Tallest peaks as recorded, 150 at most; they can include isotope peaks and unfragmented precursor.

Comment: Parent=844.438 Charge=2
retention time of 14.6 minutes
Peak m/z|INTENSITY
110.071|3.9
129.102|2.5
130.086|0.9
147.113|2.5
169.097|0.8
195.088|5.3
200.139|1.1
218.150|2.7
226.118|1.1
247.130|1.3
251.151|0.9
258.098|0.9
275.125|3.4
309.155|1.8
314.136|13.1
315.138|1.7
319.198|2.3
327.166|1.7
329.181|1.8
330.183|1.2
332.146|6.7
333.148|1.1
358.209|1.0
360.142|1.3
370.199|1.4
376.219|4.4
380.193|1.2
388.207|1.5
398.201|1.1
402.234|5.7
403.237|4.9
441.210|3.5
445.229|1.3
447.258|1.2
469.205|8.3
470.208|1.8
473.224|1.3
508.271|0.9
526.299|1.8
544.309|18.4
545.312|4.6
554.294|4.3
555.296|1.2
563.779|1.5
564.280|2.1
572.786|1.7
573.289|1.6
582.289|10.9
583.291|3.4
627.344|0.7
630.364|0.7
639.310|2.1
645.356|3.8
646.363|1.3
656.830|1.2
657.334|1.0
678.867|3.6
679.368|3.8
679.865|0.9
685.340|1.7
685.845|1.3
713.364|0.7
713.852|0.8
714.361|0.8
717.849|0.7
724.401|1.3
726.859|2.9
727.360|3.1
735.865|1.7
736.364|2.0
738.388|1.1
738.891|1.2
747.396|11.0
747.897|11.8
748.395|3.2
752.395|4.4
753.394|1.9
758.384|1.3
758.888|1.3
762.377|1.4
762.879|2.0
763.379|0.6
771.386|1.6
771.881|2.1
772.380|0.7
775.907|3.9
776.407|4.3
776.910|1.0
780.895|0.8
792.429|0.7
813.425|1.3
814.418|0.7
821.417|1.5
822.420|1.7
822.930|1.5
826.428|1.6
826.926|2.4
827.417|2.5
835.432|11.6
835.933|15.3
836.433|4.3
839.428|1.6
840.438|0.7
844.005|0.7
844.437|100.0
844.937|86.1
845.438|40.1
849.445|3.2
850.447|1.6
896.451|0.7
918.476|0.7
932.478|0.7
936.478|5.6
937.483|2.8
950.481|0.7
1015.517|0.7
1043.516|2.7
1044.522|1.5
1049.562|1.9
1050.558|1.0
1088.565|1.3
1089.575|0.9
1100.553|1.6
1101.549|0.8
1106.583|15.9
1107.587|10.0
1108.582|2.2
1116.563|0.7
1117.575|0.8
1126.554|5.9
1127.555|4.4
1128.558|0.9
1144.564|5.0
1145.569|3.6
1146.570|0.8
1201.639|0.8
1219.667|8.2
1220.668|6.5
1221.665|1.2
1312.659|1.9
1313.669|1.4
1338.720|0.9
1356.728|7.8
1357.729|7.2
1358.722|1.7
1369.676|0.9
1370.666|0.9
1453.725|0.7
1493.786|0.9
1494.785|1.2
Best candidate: HGHHIGLSGFTPAGTAK - 99%
Theoretical neutral mass: 1686.8590 Da | Backbone bonds with an ion: 16 of 16 | Protein: Succinate CoA transferase (Amuc_0206, B2UMA1) | Residues: 17-33 | Protein's organism: Akkermansia muciniphila | Measured neutral mass: 1686.861 Da
Ions assigned: immonium H 110.071, y1-H2O 129.102, y1-NH3 130.086, y1 147.113, int. PA 169.097, b2 195.088, y2-H2O 200.139, y2 218.150, int. PAG 226.118, int. HH-CO 247.130, int. HI 251.151, int. HH 275.125, b3-H2O 314.136, b3-H2O M+1 315.138, y3 319.198, int. TPAG 327.166, b3 332.146, b3 M+1 333.148, y4-H2O 358.209, y4 376.219, int. HHI 388.207, int. PAGTA 398.201, a4 441.210, int. GHHI 445.229, y5 447.258, b4 469.205, b4 M+1 470.208, y6-H2O 526.299, y6 544.309, y6 M+1 545.312, a5 554.294, a5 M+1 555.296, b11-H2O^2 563.779, b5-H2O 564.280, b11^2 572.786, b11^2 M+1 573.289, b5 582.289, b5 M+1 583.291, y7-H2O 627.344, b6 639.310, y7 645.356, y7 M+1 646.363, b13^2 656.830, b13^2 M+1 657.334, y14^2 678.867, y14^2 M+1 679.368, y14^2 M+2 679.865, b14^2 685.340, b14^2 M+1 685.845, a7 724.401, b15-H2O^2 726.859, b15-H2O^2 M+1 727.360, b15^2 735.865, b15^2 M+1 736.364, y15-H2O^2 738.388, y15-H2O^2 M+1 738.891, y15^2 747.396, y15^2 M+1 747.897, y15^2 M+2 748.395, b7 752.395, b7 M+1 753.394, b16-H2O^2 762.377, b16-H2O^2 M+1 762.879, b16-H2O^2 M+2 763.379, b16^2 771.386, b16^2 M+1 771.881, b16^2 M+2 772.380, y16^2 775.907, y16^2 M+1 776.407, y16^2 M+2 776.910, y8 792.429, b8-H2O 821.417, precursor-H2O^2 835.432, precursor-H2O^2 M+1 835.933, precursor-H2O^2 M+2 836.433, b8 839.428, b8 M+1 840.438, precursor^2 844.437, precursor^2 M+1 844.937, precursor^2 M+2 845.438, y9 849.445, y9 M+1 850.447, b9 896.451, y10-H2O 918.476, y10 936.478, y10 M+1 937.483, a10 1015.517, b10 1043.516, b10 M+1 1044.522, y11 1049.562, y11 M+1 1050.558, y12-H2O 1088.565, y12-H2O M+1 1089.575, y12 1106.583, y12 M+1 1107.587, y12 M+2 1108.582, a11 1116.563, a11 M+1 1117.575, b11-H2O 1126.554, b11-H2O M+1 1127.555, b11-H2O M+2 1128.558, b11 1144.564, b11 M+1 1145.569, b11 M+2 1146.570, y13 1219.667, y13 M+1 1220.668, y13 M+2 1221.665, b13 1312.659, b13 M+1 1313.669, y14-H2O 1338.720, y14 1356.728, y14 M+1 1357.729, y14 M+2 1358.722, b14 1369.676, y15 1493.786, y15 M+1 1494.785

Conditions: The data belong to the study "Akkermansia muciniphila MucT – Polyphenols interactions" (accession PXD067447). The biological source of the sample is Akkermansia muciniphila ATCC BAA-835. The sample: strain: MucT (ATCC BAA-835); material: cells; medium: basal medium; treatment: vehicle control; time: 21 h. Protein digestion was performed with trypsin. Setup: Orbitrap Exploris 480, HCD.